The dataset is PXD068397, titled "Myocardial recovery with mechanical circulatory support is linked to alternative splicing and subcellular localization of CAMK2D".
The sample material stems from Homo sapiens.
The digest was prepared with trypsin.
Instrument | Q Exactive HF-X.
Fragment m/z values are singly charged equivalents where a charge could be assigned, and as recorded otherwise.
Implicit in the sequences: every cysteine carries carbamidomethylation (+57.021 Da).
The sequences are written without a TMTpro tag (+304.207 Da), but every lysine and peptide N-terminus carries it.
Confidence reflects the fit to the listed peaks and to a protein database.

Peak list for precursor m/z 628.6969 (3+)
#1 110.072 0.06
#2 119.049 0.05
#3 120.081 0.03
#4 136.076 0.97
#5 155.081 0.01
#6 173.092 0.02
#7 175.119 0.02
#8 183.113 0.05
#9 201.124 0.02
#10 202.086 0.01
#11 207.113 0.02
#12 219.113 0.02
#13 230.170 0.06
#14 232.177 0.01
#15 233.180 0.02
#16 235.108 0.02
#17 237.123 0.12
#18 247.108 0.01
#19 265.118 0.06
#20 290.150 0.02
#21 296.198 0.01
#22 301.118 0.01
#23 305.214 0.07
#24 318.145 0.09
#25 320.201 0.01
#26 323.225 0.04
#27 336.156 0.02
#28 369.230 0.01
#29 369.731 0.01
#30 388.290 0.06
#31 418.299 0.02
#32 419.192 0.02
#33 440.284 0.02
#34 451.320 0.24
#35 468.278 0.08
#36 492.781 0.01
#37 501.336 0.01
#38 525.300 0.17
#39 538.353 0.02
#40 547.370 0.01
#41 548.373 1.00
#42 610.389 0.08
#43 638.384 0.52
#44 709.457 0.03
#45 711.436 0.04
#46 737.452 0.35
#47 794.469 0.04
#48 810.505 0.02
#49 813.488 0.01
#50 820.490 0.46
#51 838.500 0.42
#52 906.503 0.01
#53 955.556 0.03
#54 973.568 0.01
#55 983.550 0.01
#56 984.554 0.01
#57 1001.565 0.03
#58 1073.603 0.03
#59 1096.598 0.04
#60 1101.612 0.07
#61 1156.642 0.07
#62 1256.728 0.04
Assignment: YGLVTYATYPK
Chance of being right: 0.99
Mods: only the fixed ones; Monoisotopic mass: 1883.0690 Da; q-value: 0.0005; Protein match: Complement factor B (CFB, P00751); Position in protein: 309-319; Organism: Homo sapiens; Precursor neutral mass: 1883.069 Da; Order not fixed by the main ion series: A7-T8
Annotation: {"136.076": "immonium Y", "155.081": "internal AT-H2O", "173.092": "internal AT", "183.113": "internal VT-H2O", "201.124": "internal VT", "207.113": "internal YA-CO", "235.108": "internal YA", "237.123": "internal TY-CO", "247.108": "internal TY-H2O", "265.118": "internal TY", "305.214": "intact tag", "318.145": "internal TYA-H2O", "336.156": "internal TYA", "440.284": "a1", "451.320": "y1", "468.278": "b1", "525.300": "b2", "548.373": "y2", "610.389": "a3", "638.384": "b3", "709.457": "a4", "711.436": "y3", "737.452": "b4", "794.469": "y4-H2O", "810.505": "a5", "820.490": "b5-H2O", "838.500": "b5", "973.568": "a6", "983.550": "b6-H2O", "984.554": "b6-H2O isotope", "1001.565": "b6"}